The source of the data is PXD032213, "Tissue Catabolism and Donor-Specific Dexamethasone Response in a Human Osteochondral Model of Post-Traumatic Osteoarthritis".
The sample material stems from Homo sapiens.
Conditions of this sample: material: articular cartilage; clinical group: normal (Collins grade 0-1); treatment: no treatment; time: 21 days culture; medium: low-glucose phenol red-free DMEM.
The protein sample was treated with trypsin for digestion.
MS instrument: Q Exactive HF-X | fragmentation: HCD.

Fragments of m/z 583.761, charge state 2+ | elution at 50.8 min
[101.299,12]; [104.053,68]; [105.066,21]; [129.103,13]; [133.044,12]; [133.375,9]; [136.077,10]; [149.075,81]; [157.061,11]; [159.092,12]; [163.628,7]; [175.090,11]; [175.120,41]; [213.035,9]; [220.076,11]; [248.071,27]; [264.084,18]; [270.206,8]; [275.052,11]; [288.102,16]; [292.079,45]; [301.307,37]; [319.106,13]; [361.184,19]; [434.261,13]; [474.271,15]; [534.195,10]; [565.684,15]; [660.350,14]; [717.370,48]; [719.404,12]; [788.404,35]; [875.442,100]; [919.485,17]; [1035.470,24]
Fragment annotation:
y1+ +R 175.120
y3+ +AD 361.184
y4+ +L 474.271
y5+ +W 660.350
y6+ +G 717.370
y7+ +A 788.404
y8+ +S 875.442
y9+ +C(cam) 1035.470
b2+ +MC(cam) 292.079
a2+ 264.084
int(C(cam)S-CO) 220.076
int(C(cam)S) 248.071
int(C(cam)SA) 319.106
immonium M 104.053
immonium C(cam) 133.044
immonium W 159.092
Suggested sequence: MC(cam)SAGWLADR, confident, 99%
Monoisotopic mass: 1165.5008 Da; Matched intensity: 61%; Bonds covered: 8 of 9; From protein: Aggrecan core protein (ACAN, P16112); Organism: Homo sapiens; Specificity: one end was not made by the enzyme; Order not fixed by the main ion series: A8-D9